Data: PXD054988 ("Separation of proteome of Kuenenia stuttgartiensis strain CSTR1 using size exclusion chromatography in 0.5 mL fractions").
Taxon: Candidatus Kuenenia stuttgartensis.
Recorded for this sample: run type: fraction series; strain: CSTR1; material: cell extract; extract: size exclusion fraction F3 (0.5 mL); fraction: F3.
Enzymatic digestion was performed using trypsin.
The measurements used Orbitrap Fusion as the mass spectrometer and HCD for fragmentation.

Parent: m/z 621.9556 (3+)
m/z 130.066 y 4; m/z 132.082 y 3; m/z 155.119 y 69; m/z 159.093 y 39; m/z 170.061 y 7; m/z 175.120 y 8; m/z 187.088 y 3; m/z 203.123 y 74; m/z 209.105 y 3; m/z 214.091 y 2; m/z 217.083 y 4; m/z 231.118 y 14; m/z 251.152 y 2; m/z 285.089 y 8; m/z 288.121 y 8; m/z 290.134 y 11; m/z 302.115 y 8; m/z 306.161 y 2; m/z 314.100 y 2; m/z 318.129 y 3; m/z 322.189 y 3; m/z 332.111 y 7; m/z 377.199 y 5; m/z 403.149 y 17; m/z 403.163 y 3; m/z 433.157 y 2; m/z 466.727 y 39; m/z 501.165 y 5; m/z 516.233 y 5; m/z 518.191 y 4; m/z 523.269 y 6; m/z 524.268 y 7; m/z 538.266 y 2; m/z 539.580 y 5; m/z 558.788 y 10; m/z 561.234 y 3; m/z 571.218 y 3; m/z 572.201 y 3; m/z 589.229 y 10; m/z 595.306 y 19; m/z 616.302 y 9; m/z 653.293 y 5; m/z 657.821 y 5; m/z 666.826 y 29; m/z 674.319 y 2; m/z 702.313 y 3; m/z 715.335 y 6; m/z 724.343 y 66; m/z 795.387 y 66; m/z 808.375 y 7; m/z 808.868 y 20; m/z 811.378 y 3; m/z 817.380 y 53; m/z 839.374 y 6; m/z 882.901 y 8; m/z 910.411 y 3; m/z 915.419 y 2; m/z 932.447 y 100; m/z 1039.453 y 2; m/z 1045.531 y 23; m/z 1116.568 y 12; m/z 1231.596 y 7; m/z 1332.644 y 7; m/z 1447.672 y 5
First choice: VMWDTDAIHAEAFAMR (0.99)
Modified residues: none
Molecular formula: C82H122N22O24S2
Mass error: +0.3 ppm
Bonds covered: 15 of 15
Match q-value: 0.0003
Stretches of unproven order: none
Ion assignments:
ion	m/z
immonium W	159.093
y_1	175.120
a_2	203.123
HA internal	209.105
DT internal	217.083
b_2	231.118
IH internal	251.152
TDA internal	288.121
MW-CO internal	290.134
WD internal	302.115
y_2	306.161
DTD-H2O internal	314.100
MW internal	318.129
AIH internal	322.189
DTD internal	332.111
y_3	377.199
DTDA internal	403.149
WDT internal	403.163
MWD internal	433.157
y_8^2	466.727
WDTD internal	518.191
y_9^2	523.269
y_4	524.268
y_10^2	558.788
y_5	595.306
y_11^2	616.302
y_12-H2O^2	657.821
y_12^2	666.826
y_13-H2O^2	715.335
y_6	724.343
y_7	795.387
y_14-H2O^2	808.375
y_14-NH3^2	808.868
y_14^2	817.380
y_15^2	882.901
y_8-NH3	915.419
y_8	932.447
y_9	1045.531
y_10	1116.568
y_11	1231.596
y_12	1332.644
y_13	1447.672